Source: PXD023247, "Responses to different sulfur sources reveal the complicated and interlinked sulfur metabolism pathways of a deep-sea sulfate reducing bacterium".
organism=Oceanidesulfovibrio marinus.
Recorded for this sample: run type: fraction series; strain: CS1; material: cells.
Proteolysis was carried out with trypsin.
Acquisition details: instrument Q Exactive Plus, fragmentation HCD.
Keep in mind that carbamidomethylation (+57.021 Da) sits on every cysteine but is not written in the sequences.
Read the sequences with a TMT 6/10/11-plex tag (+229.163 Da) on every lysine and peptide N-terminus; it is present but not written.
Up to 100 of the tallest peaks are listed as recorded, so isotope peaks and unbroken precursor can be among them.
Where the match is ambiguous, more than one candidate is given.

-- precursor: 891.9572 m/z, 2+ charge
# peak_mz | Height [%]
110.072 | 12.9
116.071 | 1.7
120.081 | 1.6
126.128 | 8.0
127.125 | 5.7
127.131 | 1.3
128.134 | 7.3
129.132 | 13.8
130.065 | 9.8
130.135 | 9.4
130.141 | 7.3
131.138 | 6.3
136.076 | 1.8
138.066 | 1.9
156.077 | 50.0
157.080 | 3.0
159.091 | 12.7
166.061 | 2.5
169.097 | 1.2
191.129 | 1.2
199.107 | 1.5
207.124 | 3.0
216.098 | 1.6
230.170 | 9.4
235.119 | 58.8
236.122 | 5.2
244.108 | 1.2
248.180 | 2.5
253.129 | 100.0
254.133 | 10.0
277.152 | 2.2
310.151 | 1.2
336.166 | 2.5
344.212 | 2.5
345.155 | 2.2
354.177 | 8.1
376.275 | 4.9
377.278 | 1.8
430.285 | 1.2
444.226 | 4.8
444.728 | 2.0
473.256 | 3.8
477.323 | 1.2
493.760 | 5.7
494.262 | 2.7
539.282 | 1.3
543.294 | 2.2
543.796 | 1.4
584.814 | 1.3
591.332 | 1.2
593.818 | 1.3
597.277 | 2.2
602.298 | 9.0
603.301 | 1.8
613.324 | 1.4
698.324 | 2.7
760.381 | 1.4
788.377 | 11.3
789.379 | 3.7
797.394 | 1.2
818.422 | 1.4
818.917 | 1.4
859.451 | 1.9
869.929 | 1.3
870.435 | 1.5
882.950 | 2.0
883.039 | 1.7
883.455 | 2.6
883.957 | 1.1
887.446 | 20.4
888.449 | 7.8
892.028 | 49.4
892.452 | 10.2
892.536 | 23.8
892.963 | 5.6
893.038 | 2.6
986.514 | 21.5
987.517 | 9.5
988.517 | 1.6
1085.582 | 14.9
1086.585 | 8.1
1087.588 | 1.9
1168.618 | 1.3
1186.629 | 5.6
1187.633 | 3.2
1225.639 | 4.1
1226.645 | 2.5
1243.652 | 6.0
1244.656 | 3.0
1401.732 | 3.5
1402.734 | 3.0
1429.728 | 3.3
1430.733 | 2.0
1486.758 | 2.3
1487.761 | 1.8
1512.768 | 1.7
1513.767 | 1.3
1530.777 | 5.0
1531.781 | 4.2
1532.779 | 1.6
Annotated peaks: 110.072 is Imm-H, 126.128 is reporter, 127.125 is reporter, 127.131 is reporter, 128.134 is reporter, 129.132 is reporter, 130.135 is reporter, 130.141 is reporter, 131.138 is reporter, 138.066 is y1-18, 156.077 is y1, 157.080 is y1 isotope, 159.091 is Imm-W, 199.107 is internal TP, 230.170 is intact tag, 235.119 is y2-18, 236.122 is y2-18 isotope, 244.108 is internal GW, 253.129 is y2, 254.133 is y2 isotope, 336.166 is y3-18, 344.212 is b1, 345.155 is internal TGW, 354.177 is y3, 444.226 is internal VTGW, 473.256 is b2, 597.277 is y5, 602.298 is b3, 603.301 is b3 isotope, 698.324 is y6, 760.381 is a4, 788.377 is b4, 789.379 is b4 isotope, 797.394 is y7, 859.451 is a5, 882.950 is p-18(2+), 883.455 is p-18(2+) isotope, 883.957 is p-18(2+) 2nd isotope, 887.446 is b5, 888.449 is b5 isotope, 986.514 is b6, 987.517 is b6 isotope, 988.517 is b6 2nd isotope, 1085.582 is b7, 1086.585 is b7 isotope, 1087.588 is b7 2nd isotope, 1168.618 is b8-18, 1186.629 is b8, 1187.633 is b8 isotope, 1225.639 is b9-18, 1226.645 is b9-18 isotope, 1243.652 is b9, 1244.656 is b9 isotope, 1401.732 is a10, 1402.734 is a10 isotope, 1429.728 is b10, 1430.733 is b10 isotope, 1512.768 is b11-18, 1513.767 is b11-18 isotope, 1530.777 is b11, 1531.781 is b11 isotope, 1532.779 is b11 2nd isotope
Peptide call: NEEWVVVTGWTPH
Confidence in the match: 0.99
Molecular formula: C80[13C]4H120N19[15N]O23
Monoisotopic mass: 1781.8940 Da
Error: +3.3 ppm
Explained intensity: 76%
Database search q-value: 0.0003
Taxon: Oceanidesulfovibrio marinus
Precursor neutral mass: 1781.900 Da
Specificity: one end was not made by the enzyme
Residues whose order the peaks leave open: none